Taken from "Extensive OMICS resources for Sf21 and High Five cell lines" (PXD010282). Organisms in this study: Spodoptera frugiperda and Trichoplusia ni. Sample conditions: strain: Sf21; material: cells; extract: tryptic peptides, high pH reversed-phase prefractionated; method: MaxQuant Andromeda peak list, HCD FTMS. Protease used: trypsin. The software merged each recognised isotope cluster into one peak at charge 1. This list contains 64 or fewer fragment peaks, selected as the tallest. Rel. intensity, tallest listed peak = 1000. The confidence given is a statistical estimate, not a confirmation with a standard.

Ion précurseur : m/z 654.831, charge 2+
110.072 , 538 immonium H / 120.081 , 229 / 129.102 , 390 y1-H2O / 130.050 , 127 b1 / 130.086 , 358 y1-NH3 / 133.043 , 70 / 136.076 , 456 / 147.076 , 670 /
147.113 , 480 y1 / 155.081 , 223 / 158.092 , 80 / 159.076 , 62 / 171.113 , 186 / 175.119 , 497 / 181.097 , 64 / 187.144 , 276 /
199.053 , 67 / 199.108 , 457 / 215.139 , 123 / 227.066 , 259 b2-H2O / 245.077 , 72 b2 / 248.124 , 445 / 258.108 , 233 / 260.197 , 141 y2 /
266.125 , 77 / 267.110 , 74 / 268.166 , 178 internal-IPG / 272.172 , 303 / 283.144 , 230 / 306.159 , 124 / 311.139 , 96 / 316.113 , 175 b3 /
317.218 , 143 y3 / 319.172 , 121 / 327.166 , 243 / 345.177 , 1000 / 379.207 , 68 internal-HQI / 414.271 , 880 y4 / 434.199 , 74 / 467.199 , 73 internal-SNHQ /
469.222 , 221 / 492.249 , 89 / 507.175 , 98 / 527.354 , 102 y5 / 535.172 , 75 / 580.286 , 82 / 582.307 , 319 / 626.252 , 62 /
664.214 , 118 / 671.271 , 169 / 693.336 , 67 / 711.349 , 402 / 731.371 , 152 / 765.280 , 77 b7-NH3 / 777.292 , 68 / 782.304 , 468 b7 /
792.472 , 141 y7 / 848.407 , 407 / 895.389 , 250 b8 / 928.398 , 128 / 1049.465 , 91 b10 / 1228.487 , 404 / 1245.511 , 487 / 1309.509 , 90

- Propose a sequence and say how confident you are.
  1. [+42.0106]-SDASNHQIPGLK [99%]

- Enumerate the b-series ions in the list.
  b1, b2, b3, b7, b8 and b10.